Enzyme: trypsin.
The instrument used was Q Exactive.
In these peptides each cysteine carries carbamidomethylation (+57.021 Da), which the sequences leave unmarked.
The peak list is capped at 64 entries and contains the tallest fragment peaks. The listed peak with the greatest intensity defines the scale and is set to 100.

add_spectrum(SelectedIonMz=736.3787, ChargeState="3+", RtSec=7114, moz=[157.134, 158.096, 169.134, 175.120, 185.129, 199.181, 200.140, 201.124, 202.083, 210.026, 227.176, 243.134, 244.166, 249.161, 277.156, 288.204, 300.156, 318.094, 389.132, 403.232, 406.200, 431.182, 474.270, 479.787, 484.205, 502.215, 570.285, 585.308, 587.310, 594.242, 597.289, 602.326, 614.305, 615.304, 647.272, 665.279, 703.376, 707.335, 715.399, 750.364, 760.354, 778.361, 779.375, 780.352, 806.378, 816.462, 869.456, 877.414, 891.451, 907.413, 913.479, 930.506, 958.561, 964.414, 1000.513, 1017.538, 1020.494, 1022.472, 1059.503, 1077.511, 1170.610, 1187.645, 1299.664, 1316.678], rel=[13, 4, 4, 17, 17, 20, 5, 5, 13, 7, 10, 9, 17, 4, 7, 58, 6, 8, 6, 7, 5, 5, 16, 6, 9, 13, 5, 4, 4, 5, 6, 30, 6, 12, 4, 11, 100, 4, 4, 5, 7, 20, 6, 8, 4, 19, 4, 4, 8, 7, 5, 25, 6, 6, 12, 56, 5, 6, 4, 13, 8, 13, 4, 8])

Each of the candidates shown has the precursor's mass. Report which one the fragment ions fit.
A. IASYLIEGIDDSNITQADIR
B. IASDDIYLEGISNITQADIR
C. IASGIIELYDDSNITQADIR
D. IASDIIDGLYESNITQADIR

Which one? B, IASDDIYLEGISNITQADIR.

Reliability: very high, 99%
What each peak is:
175.120	y1
288.204	y2
403.232	y3
474.270	y4
602.326	y5
703.376	y6
816.462	y7
930.506	y8
1017.538	y9
1187.645	y11
1316.678	y12
185.129	b2
502.215	b5
615.304	b6
778.361	b7
891.451	b8
1020.494	b9
1077.511	b10
585.308	y5-NH3
913.479	y8-NH3
1000.513	y9-NH3
1170.610	y11-NH3
1299.664	y12-NH3
484.205	b5-H2O
597.289	b6-H2O
760.354	b7-H2O
1059.503	b10-H2O
157.134	a2
244.166	a3
587.310	a6
201.124	internal IS
202.083	internal SN
243.134	internal LE
249.161	internal IY-CO
277.156	internal IY
300.156	internal LEG
318.094	internal SDD
389.132	internal ASDD
406.200	internal YLE
431.182	internal SDDI